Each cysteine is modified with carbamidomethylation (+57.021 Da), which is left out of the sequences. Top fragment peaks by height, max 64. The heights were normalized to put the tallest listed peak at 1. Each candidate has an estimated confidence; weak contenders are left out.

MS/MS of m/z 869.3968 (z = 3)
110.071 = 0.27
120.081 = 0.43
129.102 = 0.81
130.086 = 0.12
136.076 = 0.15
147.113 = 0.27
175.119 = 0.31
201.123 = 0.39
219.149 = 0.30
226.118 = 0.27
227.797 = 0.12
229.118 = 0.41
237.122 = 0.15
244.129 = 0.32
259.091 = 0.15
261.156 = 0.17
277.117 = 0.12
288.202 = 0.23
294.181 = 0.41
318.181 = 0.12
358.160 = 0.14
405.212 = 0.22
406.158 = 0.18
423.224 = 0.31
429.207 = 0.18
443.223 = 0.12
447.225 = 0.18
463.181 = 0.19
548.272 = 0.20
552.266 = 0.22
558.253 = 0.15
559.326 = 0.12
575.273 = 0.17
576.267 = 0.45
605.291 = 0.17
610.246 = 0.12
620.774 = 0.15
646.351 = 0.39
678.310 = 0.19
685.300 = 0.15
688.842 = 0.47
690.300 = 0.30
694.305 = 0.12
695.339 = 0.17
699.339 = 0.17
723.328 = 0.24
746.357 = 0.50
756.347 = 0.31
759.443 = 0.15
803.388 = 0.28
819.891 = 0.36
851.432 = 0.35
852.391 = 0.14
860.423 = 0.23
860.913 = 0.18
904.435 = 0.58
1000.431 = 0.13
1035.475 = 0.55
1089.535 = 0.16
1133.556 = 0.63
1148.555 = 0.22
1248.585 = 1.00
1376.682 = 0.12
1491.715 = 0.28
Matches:
* VEEANKAEENGSEALMTLDDQANK	0.90
Modified residues: none; Precursor error: -4.9 ppm; Backbone bonds with an ion: 11 of 23; Protein match: Disabled homolog 2 (Dab2, P98078); Residues: 182-205; Protein's organism: Mus musculus; Observed mass: 2605.169 Da; Stretches of unproven order: V1-E2, A4-E13, D20-A22
Identified fragments: {"147.113": "y1", "261.156": "y2", "575.273": "y5", "690.300": "y6", "803.388": "y7", "904.435": "y8", "1035.475": "y9", "1148.555": "y10", "229.118": "b2", "358.160": "b3", "694.305": "b13^2", "129.102": "y1-18", "130.086": "y1-17", "244.129": "y2-17", "443.223": "y4-17", "558.253": "y5-17", "620.774": "b12-18^2", "685.300": "b13-18^2", "201.123": "a2"}

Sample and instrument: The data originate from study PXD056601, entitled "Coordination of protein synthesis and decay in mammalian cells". The sample material stems from Mus musculus. The study asks how changes in global protein synthesis rates alter protein degradation and dilution rates in mammalian cells. It combines live-cell imaging and modelling with label-free proteomics of mouse fibroblasts (NIH/3T3) and mouse embryonic stem cells (CGR8) treated with cycloheximide or DMSO vehicle. Proteolysis was carried out with trypsin. Spectra were recorded on Orbitrap Exploris 480 using HCD fragmentation.